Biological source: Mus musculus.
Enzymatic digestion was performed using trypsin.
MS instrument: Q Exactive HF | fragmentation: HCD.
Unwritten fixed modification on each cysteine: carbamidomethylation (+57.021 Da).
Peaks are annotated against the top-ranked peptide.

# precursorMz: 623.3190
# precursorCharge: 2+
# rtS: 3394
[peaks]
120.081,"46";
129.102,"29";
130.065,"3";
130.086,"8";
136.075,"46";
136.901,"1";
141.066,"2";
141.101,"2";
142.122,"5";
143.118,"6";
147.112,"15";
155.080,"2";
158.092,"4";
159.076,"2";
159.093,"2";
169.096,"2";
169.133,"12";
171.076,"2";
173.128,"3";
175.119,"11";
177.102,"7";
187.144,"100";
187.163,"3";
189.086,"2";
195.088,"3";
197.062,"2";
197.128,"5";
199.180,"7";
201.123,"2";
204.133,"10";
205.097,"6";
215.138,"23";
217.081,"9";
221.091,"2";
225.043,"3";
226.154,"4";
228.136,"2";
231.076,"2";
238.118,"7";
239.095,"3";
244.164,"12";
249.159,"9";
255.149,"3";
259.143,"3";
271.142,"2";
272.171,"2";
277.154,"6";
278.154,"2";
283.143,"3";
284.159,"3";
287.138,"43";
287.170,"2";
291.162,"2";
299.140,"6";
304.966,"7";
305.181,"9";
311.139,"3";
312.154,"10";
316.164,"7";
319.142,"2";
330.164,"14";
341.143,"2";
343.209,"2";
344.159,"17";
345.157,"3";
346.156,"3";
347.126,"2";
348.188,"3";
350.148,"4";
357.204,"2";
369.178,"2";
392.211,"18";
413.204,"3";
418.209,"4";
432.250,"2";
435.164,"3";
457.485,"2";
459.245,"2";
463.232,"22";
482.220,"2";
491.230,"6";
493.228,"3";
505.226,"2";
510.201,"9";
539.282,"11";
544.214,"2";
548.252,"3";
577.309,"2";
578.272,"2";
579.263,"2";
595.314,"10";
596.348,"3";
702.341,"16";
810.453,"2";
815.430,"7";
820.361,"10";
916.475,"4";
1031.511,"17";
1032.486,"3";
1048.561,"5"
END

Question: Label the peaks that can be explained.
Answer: y1+ +K 147.11; y2+ +G 204.13; y3+ +T 305.18; y4+ +S 392.21; y5+ +F 539.28; y6+ +Y 702.34; y7+ +I 815.43; y8+ +T 916.48; y9+ +D 1031.51; b2+ +TL 215.14; b3+ +D 330.16; y1-H2O+ 129.10; y1-NH3+ 130.09; y3-H2O+ 287.17; b2-H2O+ 197.13; b3-H2O+ 312.15; b4-H2O+ 413.20; a2+ 187.14; internal-TG-H2O 141.07; internal-TG 159.08; internal-ST-H2O 171.08; internal-ST 189.09; internal-DT 217.08; internal-IY-CO 249.16; internal-IY 277.15; internal-YF-CO 283.14; internal-YF 311.14; internal-DTIY 493.23; immonium F 120.08; immonium Y 136.08

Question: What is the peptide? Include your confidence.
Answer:
1. TLDTIYFSTGK: 0.99

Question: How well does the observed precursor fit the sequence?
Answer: Using the theoretical m/z of 623.3217, one obtains an error of -4.3 ppm.

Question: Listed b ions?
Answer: b2 and b3.

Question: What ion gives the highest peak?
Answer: m/z 187.144: a2+, the first 2 residues (TL), charge 1+, minus CO.